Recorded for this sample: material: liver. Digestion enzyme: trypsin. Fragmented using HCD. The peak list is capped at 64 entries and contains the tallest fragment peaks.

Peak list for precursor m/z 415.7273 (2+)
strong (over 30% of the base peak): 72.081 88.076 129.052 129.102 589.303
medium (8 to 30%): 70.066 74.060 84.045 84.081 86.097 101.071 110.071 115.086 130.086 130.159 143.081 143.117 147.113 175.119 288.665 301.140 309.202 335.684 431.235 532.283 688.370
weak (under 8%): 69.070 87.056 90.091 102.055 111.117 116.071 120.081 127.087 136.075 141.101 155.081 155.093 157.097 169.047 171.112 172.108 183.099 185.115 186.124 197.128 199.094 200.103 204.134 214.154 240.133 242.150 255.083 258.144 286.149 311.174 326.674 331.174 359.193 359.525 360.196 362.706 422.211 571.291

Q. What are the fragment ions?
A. 175.119 (y1), 360.196 (y3), 431.235 (y4), 532.283 (y5), 589.303 (y6), 688.370 (y7), 143.081 (b2), 242.150 (b3), 286.149 (y2-NH3), 571.291 (y6-H2O), 335.684 (y7-H2O++), 115.086 (a2), 214.154 (a3), 240.133 (internal VGT-H2O), 258.144 (internal VGT), 72.081 (immonium V), 74.060 (immonium T), 84.045 (immonium Q-NH3), 101.071 (immonium Q)

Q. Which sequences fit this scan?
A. AAVGTAGQR
Assignment confidence: 0.99

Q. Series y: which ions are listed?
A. y1, y3, y4, y5, y6 and y7.

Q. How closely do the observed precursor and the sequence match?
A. Error in ppm: -0.7 (calculated m/z 415.7276).